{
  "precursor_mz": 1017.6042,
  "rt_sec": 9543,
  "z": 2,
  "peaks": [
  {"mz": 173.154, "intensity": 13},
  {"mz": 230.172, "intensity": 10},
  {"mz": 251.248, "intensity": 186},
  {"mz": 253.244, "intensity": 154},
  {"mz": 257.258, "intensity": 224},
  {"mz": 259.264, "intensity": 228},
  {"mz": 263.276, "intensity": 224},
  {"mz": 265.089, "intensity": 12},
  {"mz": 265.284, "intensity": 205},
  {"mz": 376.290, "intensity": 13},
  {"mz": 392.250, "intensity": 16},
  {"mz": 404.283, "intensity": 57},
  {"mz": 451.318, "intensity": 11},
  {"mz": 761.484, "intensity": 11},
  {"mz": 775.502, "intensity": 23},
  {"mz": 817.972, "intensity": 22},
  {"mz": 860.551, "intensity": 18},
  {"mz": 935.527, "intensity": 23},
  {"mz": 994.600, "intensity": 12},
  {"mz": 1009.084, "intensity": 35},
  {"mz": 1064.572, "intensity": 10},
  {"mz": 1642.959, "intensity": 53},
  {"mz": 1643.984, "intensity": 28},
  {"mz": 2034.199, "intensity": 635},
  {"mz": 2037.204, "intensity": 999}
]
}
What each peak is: 451.318 [y1], 1642.959 [y9], 392.250 [b1], 935.527 [b6], 1064.572 [b7], 1009.084 [prec-NH3^2]
Proposed peptide: (tmtpro)-SPFTPTEK(tmtpro)SK(tmtpro)
ID confidence: 0.75
Other candidates: something unlisted (0.25)
Neutral mass: 2033.194 Da

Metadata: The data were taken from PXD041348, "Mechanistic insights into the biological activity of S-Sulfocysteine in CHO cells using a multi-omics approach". The biological source of the sample is Cricetulus griseus. Experimental condition: run type: fraction series; strain: CHO-K1 GS; material: cells; extract: tryptic peptides, high pH reversed-phase fraction; fraction: fraction 4. Protease: trypsin. Instrument used: timsTOF Pro.